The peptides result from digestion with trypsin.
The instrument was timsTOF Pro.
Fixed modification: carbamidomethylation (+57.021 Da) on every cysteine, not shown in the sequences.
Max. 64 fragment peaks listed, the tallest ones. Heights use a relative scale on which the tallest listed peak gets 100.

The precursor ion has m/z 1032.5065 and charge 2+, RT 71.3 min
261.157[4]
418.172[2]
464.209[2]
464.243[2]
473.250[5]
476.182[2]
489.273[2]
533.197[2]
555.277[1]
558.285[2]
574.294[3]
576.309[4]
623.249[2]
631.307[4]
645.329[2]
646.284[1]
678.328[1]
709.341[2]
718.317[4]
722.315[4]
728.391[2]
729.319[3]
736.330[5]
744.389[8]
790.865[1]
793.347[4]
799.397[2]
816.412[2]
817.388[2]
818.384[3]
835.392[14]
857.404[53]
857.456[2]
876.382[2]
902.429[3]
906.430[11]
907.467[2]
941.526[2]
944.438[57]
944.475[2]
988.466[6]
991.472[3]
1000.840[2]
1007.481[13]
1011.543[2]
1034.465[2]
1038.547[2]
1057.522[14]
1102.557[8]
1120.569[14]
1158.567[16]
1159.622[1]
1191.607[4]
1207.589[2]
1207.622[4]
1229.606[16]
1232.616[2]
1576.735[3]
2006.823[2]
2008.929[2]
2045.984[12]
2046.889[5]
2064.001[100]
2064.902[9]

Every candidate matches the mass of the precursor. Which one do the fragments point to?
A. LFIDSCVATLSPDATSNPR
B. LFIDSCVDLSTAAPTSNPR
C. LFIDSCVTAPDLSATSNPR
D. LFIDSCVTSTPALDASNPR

Best fit: A
Matched b and y ions stand at 18 for A, 9 for B, 12 for C and 8 for D.

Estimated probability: 0.99
Peak labels:
- y4, 473.250
- y5, 574.294
- y6, 645.329
- y8, 857.404
- y9, 944.438
- y10, 1057.522
- y11, 1158.567
- y12, 1229.606
- y17(2+), 902.429
- b2, 261.157
- b4, 489.273
- b5, 576.309
- b6, 736.330
- b7, 835.392
- b8, 906.430
- b9, 1007.481
- b10, 1120.569
- b11, 1207.589
- y9-NH3(2+), 464.209
- b5-H2O, 558.285
- b6-H2O, 718.317
- b7-H2O, 817.388
- b10-H2O, 1102.557
- parent, 2064.001
- int SCVA, 418.172
- int IDSC, 476.182